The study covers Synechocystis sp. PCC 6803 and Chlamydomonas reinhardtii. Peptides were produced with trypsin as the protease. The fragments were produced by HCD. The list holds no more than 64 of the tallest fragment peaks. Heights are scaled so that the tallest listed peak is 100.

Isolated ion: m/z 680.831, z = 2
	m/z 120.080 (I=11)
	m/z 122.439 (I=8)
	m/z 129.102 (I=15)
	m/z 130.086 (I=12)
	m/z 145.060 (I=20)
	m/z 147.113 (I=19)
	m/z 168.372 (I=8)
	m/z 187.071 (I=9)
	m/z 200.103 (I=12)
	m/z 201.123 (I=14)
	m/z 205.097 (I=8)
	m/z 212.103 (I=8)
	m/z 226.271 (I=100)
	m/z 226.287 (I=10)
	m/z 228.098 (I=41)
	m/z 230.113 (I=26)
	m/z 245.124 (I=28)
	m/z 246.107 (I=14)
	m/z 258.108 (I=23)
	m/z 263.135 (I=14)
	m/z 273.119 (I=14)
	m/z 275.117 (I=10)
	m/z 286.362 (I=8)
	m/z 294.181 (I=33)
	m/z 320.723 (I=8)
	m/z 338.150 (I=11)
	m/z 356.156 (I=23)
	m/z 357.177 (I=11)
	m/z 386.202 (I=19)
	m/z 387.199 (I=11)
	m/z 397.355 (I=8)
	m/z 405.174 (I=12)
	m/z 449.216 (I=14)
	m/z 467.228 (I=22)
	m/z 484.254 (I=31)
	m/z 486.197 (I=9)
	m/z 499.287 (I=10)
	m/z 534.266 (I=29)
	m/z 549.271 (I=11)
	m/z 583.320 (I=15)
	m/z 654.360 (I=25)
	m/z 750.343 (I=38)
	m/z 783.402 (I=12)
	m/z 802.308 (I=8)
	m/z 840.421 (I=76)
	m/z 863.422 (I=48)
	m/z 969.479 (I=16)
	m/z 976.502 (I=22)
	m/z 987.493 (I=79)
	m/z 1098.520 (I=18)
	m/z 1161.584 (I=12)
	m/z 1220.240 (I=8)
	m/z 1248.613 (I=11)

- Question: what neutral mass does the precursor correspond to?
  Mass (neutral) 1359.647 Da, computed as (m/z − 1.00728) × 2.

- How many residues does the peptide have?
  A total of 12 residues.

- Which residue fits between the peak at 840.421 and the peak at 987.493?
  Taking the difference yields 147.072, in agreement with phenylalanine (F), residue mass 147.068.

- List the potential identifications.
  {"SGTQFGEAVW[+3.9949]FK": "very likely"}

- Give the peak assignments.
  {"imm F": 120.080, "y1-18": 129.102, "y1-17": 130.086, "b2": 145.060, "y1": 147.113, "internal GE": 187.071, "internal FG": 205.097, "internal TQ-18": 212.103, "b3-18": 228.098, "internal TQ": 230.113, "b3": 246.107, "internal GEA": 258.108, "y2": 294.181, "internal W[+3.9949]F": 338.150, "b4-18": 356.156, "internal GEAV": 357.177, "internal FGEA": 405.174, "y3-17": 467.228, "y3": 484.254, "y9-18(2+)": 549.271, "y4": 583.320, "y5": 654.360, "y6": 783.402, "y7": 840.421, "y8-18": 969.479, "y8": 987.493, "y9-17": 1098.520}

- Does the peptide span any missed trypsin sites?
  None were missed.

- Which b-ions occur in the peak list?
  b2 and b3.